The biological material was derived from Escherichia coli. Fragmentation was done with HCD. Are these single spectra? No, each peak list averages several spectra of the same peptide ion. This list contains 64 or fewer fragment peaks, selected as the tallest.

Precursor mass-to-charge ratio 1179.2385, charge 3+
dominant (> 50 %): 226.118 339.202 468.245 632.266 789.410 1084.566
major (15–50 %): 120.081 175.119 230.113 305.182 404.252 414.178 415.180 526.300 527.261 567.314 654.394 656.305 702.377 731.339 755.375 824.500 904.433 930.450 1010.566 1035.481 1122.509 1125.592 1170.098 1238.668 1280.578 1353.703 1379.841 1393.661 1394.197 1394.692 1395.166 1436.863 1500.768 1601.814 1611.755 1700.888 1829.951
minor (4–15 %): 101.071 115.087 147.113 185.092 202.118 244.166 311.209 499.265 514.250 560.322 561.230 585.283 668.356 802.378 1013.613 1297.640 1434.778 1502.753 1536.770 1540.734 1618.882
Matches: {"QTSFNAVAELIN[Deamidated]AGHQEIAFLTGSMDSPTSIER": "60%", "QTSFN[Deamidated]AVAELINAGHQEIAFLTGSMDSPTSIER": "30%"}
These differ only in where the modification sits.
Protein's organism: Escherichia coli
Identified fragments under the best match: y1 at 175.119 | y6 at 702.377 | y7 at 789.410 | y8 at 904.433 | y9 at 1035.481 | y10 at 1122.509 | y12 at 1280.578 | y13 at 1393.661 | y14 at 1540.734 | y15 at 1611.755 | b2 at 230.113 | b5-17 at 561.230 | b6-17 at 632.266 | b7-17 at 731.339 | b8-17 at 802.378 | a1 at 101.071 | a2 at 202.118 | immonium F at 120.081